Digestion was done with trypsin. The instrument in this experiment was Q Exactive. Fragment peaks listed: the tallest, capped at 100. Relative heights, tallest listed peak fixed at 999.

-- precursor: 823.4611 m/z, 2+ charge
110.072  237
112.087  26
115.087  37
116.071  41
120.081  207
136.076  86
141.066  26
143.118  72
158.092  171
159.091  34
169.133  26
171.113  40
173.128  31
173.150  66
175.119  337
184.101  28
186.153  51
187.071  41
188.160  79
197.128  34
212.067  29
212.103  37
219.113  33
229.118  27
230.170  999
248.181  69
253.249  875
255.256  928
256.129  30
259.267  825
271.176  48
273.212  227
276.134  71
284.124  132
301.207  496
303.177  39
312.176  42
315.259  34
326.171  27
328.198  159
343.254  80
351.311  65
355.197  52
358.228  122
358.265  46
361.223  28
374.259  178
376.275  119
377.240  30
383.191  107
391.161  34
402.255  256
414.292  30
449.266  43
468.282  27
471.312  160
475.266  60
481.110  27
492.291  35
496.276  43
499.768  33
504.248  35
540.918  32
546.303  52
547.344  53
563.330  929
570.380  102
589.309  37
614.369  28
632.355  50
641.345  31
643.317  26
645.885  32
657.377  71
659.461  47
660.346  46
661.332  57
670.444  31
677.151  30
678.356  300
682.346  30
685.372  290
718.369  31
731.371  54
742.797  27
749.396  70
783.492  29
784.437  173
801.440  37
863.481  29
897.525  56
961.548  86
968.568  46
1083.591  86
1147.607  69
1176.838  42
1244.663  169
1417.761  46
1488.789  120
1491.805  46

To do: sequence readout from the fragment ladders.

The neutral mass is 1644.908 Da for the 2+ precursor at m/z 823.4611.

y ions, from the C-terminus, starting at water plus a proton (19.018):
y1 175.119: +156.101 = R
y ion 492.291: +317.172 = a gap that this step does not resolve
y ion 563.330: +71.039 = A
y ion 678.356: +115.026 = perhaps D
y ion 749.396: +71.040 = A
y ion 961.548: +212.152 = a gap (could be L/I + V, in either order)
y ion 1147.607: +186.059 = a gap (could be A + D, or E + G, in either order)
y ion 1244.663: +97.056 = P
MH+ - last y ion: 401.25 = a gap (could be A + T, after taking off the terminal +229.16, in either order)

b series read N-terminus first; origin at a proton (1.007):
b1 301.207: +300.200 = A with the terminal +229.16
b2 402.255: +101.048 = T
b ion 685.372: +283.117 = a gap (could be P + W, in either order)
b ion 784.437: +99.065 = V
b ion 897.525: +113.088 = L/I
b ion 968.568: +71.043 = A
b ion 1083.591: +115.023 = perhaps D

The steps fix (tmt)-ATP<gap 186.059>VLA<gap 115.023>A<gap 317.172>R, where a mass stands for residues that they leave open. I and L are not distinguished.

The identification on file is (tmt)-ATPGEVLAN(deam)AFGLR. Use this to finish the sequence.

GE accounts for the 186.059 gap (calc. 186.064).
N(deam) accounts for the 115.023 gap (calc. 115.027).
FGL accounts for the 317.172 gap (calc. 317.174).
The peptide's calculated mass is 1644.904 Da.

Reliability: confident, 99%
Labelled peaks:
112.087	immonium R-NH3
120.081	immonium F
158.092	y1-NH3
175.119	y1
230.170	whole tag
256.129	internal TPG
271.176	y2-NH3
273.212	a1
276.134	internal AFG
284.124	internal PGE
301.207	b1
328.198	y3-NH3
374.259	a2
383.191	internal PGEV
391.161	internal N(deam)AFG
402.255	b2
471.312	a3
475.266	y4-NH3
492.291	y4
496.276	internal PGEVL
546.303	y5-NH3
563.330	y5
657.377	a5
661.332	y6-NH3
678.356	y6
685.372	b5
749.396	y7
784.437	b6
897.525	b7
961.548	y9
968.568	b8
1083.591	b9
1147.607	y11
1244.663	y12